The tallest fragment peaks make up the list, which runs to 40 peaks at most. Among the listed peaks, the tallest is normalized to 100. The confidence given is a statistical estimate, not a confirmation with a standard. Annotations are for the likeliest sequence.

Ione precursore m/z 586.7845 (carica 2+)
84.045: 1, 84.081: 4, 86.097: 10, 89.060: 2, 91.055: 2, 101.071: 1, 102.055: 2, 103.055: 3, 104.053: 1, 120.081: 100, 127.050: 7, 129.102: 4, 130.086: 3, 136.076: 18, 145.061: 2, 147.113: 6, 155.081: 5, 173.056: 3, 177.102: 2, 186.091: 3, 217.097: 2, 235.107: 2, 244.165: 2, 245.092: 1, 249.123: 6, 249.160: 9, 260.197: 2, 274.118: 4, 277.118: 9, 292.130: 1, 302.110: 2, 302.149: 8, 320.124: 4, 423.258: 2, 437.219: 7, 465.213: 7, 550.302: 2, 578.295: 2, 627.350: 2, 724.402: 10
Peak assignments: {"147.113": "y1", "260.197": "y2", "423.258": "y3", "627.350": "y5", "724.402": "y6", "173.056": "b2", "320.124": "b3", "129.102": "y1-H2O", "130.086": "y1-NH3", "302.110": "b3-H2O", "145.061": "a2", "292.130": "a3", "155.081": "int. PG", "249.123": "int. FE-CO", "277.118": "int. FE", "302.149": "int. PGF", "465.213": "int. PGFY", "578.295": "int. PGFYI", "84.045": "Imm-E-H2O", "84.081": "Imm-K-NH3", "86.097": "Imm-L/I", "102.055": "Imm-E", "120.081": "Imm-F", "136.076": "Imm-Y"}
Leading candidate: GDFEPGFYIK
Confidence: almost certain, 99%
Modifications: none
Molecular formula: C57H77N11O16
Calculated monoisotopic mass: 1171.5550 Da
From protein: Ketopantoate reductase PanE/ApbA family protein (BG04_2980, A0A0B6AET4)
Position in protein: 228-237
Stretches of unproven order: G1-D2, G6-F7

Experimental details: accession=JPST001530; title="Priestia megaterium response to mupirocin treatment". The sample was taken from Priestia megaterium NBRC 15308 = ATCC 14581. The sample: strain: NBRC 15308 (ATCC 14581). The enzyme used for digestion was trypsin. Run on Q Exactive.